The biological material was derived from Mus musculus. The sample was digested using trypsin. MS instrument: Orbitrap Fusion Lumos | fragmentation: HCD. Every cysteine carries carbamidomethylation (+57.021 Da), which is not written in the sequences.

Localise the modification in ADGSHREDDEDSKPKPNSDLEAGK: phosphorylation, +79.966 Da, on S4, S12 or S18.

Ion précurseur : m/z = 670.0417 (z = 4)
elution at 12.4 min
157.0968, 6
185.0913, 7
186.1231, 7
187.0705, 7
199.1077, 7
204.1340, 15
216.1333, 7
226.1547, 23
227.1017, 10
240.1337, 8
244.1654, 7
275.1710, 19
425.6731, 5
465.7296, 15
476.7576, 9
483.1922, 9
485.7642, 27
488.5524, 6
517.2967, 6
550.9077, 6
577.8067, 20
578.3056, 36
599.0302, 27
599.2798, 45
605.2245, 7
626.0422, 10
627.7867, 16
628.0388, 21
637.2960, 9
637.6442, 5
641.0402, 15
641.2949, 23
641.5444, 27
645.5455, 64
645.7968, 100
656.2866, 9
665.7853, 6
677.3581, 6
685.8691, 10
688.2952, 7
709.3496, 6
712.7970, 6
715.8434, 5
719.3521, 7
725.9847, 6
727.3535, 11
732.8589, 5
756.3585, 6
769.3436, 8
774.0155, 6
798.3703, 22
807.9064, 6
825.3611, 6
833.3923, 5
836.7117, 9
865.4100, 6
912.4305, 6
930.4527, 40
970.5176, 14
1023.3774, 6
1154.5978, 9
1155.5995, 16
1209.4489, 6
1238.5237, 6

S4 is the modified position, so the peptide reads ADGS[+79.9663]HREDDEDSKPKPNSDLEAGK. Putting the modification on S4 matches y13^2 at 685.8691, y20^3 at 756.3585 and y16^2 at 865.4100; putting it on S12 does not. Agreement with y11^2 at 578.3056, y9 at 930.4527 and y11 at 1155.5995 is found for S4 but not for S18.

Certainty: high
Peaks accounted for: 204.1340 (y2); 275.1710 (y3); 517.2967 (y5); 719.3521 (y7); 833.3923 (y8); 930.4527 (y9); 465.7296 (y9^2); 1155.5995 (y11); 578.3056 (y11^2); 685.8691 (y13^2); 807.9064 (y15^2); 865.4100 (y16^2); 756.3585 (y20^3); 187.0705 (b2); 186.1231 (y2-18); 912.4305 (y9-18); 677.3581 (y13-17^2); 425.6731 (b8-98^2); 483.1922 (b9-98^2); 1209.4489 (b11-98); 605.2245 (b11-98^2); 712.7970 (b13-98^2); 825.3611 (b15-98^2); 645.5455 (precursor-98^4); 665.7853 (precursor-17^4); 656.2866 (PNSDLE internal); 645.7968 (precursor-98^4+i)